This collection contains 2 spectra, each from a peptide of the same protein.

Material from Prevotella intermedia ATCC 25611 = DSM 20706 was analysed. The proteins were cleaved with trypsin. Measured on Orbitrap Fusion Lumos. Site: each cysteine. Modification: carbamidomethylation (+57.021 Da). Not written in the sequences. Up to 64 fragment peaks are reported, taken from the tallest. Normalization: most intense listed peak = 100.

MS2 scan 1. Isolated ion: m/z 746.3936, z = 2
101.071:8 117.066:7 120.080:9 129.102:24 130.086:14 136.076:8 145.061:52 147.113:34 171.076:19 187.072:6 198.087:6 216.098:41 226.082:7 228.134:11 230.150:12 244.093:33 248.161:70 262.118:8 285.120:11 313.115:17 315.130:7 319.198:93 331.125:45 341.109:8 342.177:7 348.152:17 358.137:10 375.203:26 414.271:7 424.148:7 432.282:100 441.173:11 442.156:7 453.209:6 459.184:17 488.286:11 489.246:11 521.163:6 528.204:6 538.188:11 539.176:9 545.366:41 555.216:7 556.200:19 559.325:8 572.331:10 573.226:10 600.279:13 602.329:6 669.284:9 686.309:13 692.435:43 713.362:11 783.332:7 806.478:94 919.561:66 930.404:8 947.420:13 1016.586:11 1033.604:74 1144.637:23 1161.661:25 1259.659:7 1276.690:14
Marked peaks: 147.11 (y1 +K), 248.16 (y2 +T), 319.20 (y3 +A), 432.28 (y4 +L), 545.37 (y5 +I), 692.44 (y6 +F), 806.48 (y7 +N), 919.56 (y8 +L), 1033.60 (y9 +N), 1161.66 (y10 +Q), 1276.69 (y11 +D), 145.06 (b2 +SG), 216.10 (b3 +A), 331.13 (b4 +D), 459.18 (b5 +Q), 573.23 (b6 +N), 686.31 (b7 +L), 947.42 (b9 +NF), 129.10 (y1-H2O), 130.09 (y1-NH3), 230.15 (y2-H2O), 414.27 (y4-H2O), 1016.59 (y9-NH3), 1144.64 (y10-NH3), 572.33 (y10-H2O 2+), 1259.66 (y11-NH3), 198.09 (b3-H2O), 313.12 (b4-H2O), 441.17 (b5-H2O), 442.16 (b5-NH3), 555.22 (b6-H2O), 556.20 (b6-NH3), 669.28 (b7-NH3), 783.33 (b8-NH3), 930.40 (b9-NH3), 117.07 (a2), 187.07 (internal-AD), 228.13 (internal-NL), 244.09 (internal-DQ), 262.12 (internal-NF), 315.13 (internal-ADQ), 342.18 (internal-NLN), 358.14 (internal-DQN), 375.20 (internal-LNF), 488.29 (internal-LNFI), 489.25 (internal-NLNF), 101.07 (imm. Q), 120.08 (imm. F)
Call: SGADQNLNFILATK (0.99)

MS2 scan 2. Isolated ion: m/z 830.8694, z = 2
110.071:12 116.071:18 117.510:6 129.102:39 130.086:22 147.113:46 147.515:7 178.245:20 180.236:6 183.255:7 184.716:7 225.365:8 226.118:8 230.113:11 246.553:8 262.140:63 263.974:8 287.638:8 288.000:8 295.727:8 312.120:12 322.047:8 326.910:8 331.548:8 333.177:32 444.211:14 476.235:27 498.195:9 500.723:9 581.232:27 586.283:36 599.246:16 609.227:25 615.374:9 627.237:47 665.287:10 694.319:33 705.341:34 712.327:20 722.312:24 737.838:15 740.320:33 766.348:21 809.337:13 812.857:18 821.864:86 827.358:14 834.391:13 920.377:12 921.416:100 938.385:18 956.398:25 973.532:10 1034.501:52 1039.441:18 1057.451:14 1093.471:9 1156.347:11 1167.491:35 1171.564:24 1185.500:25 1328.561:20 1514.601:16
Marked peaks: 147.11 (y1 +K), 262.14 (y2 +D), 333.18 (y3 +A), 476.24 (y4 +E[+14.0157]), 705.34 (y6 +TQ), 834.39 (y7 +E), 921.42 (y8 +S), 1034.50 (y9 +L), 1171.56 (y10 +H), 586.28 (y10 2+), 694.32 (y12 2+ +TD), 737.84 (y13 2+ +S), 766.35 (y14 2+ +G), 627.24 (b6), 740.32 (b7 +L), 827.36 (b8 +S), 956.40 (b9 +E), 1057.45 (b10 +T), 1185.50 (b11 +Q), 1328.56 (b12 +E[+14.0157]), 129.10 (y1-H2O), 130.09 (y1-NH3), 609.23 (b6-H2O), 722.31 (b7-H2O), 809.34 (b8-H2O), 938.39 (b9-H2O), 1039.44 (b10-H2O), 1167.49 (b11-H2O), 599.25 (a6), 712.33 (a7), 821.86 (prec-H2O 2+), 230.11 (internal-TQ), 444.21 (internal-TQE[+14.0157]A), 110.07 (imm. H)
Call: EGSTDHLSETQE[+14.0157]ADK (0.90)

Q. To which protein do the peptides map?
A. Membrane protein insertase YidC (yidC, A0A2D3L8E2).

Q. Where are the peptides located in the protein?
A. SGADQNLNFILATK (131-144), EGSTDHLSETQEADK (239-253).

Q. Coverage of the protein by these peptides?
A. Coverage: 29 of 638 residues, 5%.